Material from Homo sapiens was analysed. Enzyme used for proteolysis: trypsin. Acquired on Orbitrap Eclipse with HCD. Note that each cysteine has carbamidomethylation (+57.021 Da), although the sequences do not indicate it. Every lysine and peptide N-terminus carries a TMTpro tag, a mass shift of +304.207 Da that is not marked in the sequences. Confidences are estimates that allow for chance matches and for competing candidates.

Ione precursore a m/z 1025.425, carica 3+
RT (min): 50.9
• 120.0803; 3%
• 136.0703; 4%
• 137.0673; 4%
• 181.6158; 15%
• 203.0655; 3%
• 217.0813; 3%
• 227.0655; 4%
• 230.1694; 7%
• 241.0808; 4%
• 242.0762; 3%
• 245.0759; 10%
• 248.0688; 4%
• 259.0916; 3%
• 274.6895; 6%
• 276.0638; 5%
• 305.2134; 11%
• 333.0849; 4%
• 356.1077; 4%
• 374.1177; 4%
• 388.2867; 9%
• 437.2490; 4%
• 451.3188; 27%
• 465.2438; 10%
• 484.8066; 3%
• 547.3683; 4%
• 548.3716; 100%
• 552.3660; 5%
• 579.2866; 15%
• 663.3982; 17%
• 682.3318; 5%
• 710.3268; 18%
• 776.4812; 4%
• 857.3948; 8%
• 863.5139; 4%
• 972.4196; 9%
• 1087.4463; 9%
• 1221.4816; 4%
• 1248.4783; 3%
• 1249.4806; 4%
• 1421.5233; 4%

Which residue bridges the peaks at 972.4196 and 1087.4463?
The spacing comes out at 115.0267. That corresponds to aspartate (D), residue mass 115.0269.

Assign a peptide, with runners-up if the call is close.
CNMFDDCGDGSDEEDCSIDPK
P(correct): 0.99

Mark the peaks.
120.0803 is immonium F, 203.0655 is SD internal, 217.0813 is DE-CO internal, 227.0655 is DE-H2O internal, 241.0808 is EE-H2O internal, 245.0759 is DE internal, 248.0688 is CS internal, 259.0916 is EE internal, 274.6895 is y2^2, 276.0638 is DC internal, 305.2134 is tag ion, 333.0849 is DCG internal, 356.1077 is DEE-H2O internal, 374.1177 is DEE internal, 437.2490 is a1, 451.3188 is y1, 465.2438 is b1, 548.3716 is y2, 579.2866 is b2, 663.3982 is y3, 682.3318 is a3, 710.3268 is b3, 776.4812 is y4, 857.3948 is b4, 863.5139 is y5, 972.4196 is b5, 1087.4463 is b6

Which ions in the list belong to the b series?
b1, b2, b3, b4, b5 and b6.